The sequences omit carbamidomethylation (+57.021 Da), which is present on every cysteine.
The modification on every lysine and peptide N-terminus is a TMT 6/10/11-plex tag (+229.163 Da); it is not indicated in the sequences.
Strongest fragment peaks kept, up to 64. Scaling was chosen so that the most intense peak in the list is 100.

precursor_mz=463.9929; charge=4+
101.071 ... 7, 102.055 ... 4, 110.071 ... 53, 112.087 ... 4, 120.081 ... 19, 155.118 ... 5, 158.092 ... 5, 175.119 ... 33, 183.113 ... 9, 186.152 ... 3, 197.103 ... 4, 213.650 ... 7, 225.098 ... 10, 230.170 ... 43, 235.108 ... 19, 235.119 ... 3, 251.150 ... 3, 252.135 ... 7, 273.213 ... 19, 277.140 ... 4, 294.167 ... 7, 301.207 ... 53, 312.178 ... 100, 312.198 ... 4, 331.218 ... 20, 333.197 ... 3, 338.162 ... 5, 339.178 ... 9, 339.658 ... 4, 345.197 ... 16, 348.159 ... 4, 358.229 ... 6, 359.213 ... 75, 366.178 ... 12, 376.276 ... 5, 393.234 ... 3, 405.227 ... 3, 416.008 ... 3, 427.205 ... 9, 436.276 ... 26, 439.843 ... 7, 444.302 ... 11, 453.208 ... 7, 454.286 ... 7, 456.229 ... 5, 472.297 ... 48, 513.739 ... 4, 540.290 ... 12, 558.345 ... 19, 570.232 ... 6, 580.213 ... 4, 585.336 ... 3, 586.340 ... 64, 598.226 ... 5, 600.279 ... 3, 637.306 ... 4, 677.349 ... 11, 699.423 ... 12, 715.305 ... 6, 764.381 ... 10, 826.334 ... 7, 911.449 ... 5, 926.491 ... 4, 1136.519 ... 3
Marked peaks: Imm-Q at 101.071, Imm-E at 102.055, Imm-H at 110.071, Imm-R-NH3 at 112.087, Imm-F at 120.081, y1-NH3+ at 158.092, y1+ at 175.119, internal-SH-CO at 197.103, internal-SH at 225.098, whole tag at 230.170, internal-FS at 235.108, internal-HL at 251.150, y2-H2O+ at 294.167, y2+ at 312.178, a1+ at 331.218, y5++ at 339.178, b1+ at 359.213, internal-HLD at 366.178, y3+ at 427.205, a2+ at 444.302, internal-SHLD at 453.208, b2-H2O+ at 454.286, y7++ at 456.229, b2+ at 472.297, y8++ at 513.739, y4+ at 540.290, a3+ at 558.345, b3+ at 586.340, y5+ at 677.349, b4+ at 699.423, y6+ at 764.381, y7+ at 911.449, y9-H2O+ at 1136.519
Putative peptide: ELNLQDFSHLDHR
Assignment confidence: very high
Modifications: only the fixed ones | Monoisotopic mass: 1851.9430 Da | Precursor mass error: -0.3 ppm | Explained intensity: 73% | Species: Homo sapiens | Order not fixed by the main ion series: none

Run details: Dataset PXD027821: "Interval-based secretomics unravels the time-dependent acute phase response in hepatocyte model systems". Taxon: Homo sapiens. Experimental condition: material: secretome (cell culture supernatant). Protein cleavage by trypsin. Instrument of acquisition: Q Exactive.